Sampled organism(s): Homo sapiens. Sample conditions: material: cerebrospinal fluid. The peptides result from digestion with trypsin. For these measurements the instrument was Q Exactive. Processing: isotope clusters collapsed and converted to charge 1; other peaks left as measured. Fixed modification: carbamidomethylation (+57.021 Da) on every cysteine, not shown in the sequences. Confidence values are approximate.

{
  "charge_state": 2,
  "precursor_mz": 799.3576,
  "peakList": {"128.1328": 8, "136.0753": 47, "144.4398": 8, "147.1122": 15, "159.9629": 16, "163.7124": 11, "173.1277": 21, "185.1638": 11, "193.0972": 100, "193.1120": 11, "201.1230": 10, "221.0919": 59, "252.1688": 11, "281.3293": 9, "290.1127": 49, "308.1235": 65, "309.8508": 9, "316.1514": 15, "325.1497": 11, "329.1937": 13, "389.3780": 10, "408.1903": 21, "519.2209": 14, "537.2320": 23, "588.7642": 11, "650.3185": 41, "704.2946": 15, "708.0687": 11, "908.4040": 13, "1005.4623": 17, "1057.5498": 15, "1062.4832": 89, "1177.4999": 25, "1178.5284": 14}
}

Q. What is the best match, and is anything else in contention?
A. GYSLDGPEEIECTK 99%

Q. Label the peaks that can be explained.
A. y1 147.1122 | y3 408.1903 | y4 537.2320 | y5 650.3185 | y7 908.4040 | y8 1005.4623 | y9 1062.4832 | y10 1177.4999 | b2 221.0919 | b3 308.1235 | y4-H2O 519.2209 | b3-H2O 290.1127 | a2 193.0972 | SL-CO internal 173.1277 | SL internal 201.1230 | SLD internal 316.1514 | Y immonium 136.0753

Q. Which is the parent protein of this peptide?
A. Beta-2-glycoprotein 1 (APOH, P02749), residues 237 to 250.

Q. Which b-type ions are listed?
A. b2 and b3.

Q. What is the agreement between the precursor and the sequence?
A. The theoretical m/z is 799.3562, which gives an error of +1.8 ppm.

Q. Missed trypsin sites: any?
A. No.